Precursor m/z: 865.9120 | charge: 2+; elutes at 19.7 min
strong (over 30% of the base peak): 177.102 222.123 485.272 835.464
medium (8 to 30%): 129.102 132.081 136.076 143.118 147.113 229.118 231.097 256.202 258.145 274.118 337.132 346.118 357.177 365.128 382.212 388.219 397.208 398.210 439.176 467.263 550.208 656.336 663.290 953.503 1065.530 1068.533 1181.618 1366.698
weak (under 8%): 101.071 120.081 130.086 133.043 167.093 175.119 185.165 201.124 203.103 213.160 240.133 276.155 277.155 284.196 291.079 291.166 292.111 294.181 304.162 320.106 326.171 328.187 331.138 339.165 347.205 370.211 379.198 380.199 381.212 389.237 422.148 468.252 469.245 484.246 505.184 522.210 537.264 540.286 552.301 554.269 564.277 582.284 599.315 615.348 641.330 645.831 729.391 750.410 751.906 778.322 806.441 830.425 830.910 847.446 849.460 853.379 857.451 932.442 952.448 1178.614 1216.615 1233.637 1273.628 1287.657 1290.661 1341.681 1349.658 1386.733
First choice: [Carbamidomethyl]-FC[Carbamidomethyl]GQLDSPLGNPPGSK (90%)
Modified residues: carbamidomethylation on the N-terminus and carbamidomethylation on C2
Share of listed intensity explained: 51%
Bond coverage: 11 of 15
Measured neutral mass: 1729.809 Da
Matched peaks: 485.272 is y5 | 177.102 is a1 | 365.128 is b2 | 550.208 is b4 | 388.219 is y4 | 1068.533 is y11 | 953.503 is y10 | 129.102 is y1-H2O | 467.263 is y5-H2O | 147.113 is y1 | 357.177 is internal QLD | 337.132 is a2 | 1181.618 is y12 | 656.336 is y7 | 1366.698 is y14 | 663.290 is b5 | 346.118 is internal C[Carbamidomethyl]GQ | 229.118 is internal LD | 339.165 is internal PPGS | 422.148 is b3 | 130.086 is y1-NH3 | 120.081 is immonium F | 599.315 is y6 | 778.322 is b6 | 101.071 is immonium Q | 582.284 is y6-NH3 | 133.043 is immonium C(cam) | 522.210 is a4 | 370.211 is y4-H2O | 291.166 is y3 | 201.124 is internal LD-CO | 1349.658 is y14-NH3

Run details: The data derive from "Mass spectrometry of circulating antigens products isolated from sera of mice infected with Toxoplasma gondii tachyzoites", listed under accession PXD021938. Conditions of this sample: organism: Mus musculus infected with Toxoplasma gondii; material: serum; treatment: infection with T. gondii RH tachyzoites; time: 60 h post-infection; extract: immunoprecipitation with anti-ESA mouse serum, SDS-PAGE. Proteins were cut into peptides with trypsin. The mass spectrometer used for acquisition was Q Exactive HF.